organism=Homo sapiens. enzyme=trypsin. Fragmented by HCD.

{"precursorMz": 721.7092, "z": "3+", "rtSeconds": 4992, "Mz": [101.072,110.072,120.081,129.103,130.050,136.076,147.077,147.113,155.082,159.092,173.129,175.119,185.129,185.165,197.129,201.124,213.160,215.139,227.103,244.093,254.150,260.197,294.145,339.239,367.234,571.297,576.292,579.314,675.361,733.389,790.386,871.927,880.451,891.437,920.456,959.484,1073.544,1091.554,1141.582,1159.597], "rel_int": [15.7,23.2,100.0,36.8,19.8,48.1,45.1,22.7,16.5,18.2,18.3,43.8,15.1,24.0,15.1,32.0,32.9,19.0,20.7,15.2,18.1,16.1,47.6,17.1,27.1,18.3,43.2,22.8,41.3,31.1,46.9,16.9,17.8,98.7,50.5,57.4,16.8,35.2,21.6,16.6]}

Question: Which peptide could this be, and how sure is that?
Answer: VPGIPDPGPEISLTDVC[Carbamidomethyl]QLR, very high, 98%

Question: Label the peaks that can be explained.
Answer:
mz,ion
101.07,Imm-Q
155.08,internal-PG
173.13,internal-IS-CO
175.12,y1+
197.13,b2+
201.12,internal-IS
215.14,internal-LT
227.10,internal-PE
254.15,b3+
339.24,a4+
367.23,b4+
576.29,y4+
579.31,b6+
675.36,y5+
733.39,b8+
790.39,y6+
891.44,y7+
959.48,b10+
1073.54,y9-H2O+
1091.55,y9+
1141.58,b12-H2O+
1159.60,b12+

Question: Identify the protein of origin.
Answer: KICSTOR complex protein SZT2 (SZT2, Q5T011), residues 1405 to 1424.

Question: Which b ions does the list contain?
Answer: b2, b3, b4, b6, b8, b10 and b12.

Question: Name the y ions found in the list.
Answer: y1, y4, y5, y6, y7 and y9.

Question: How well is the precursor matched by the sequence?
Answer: The m/z calculates to 721.7087, so the error is +0.7 ppm.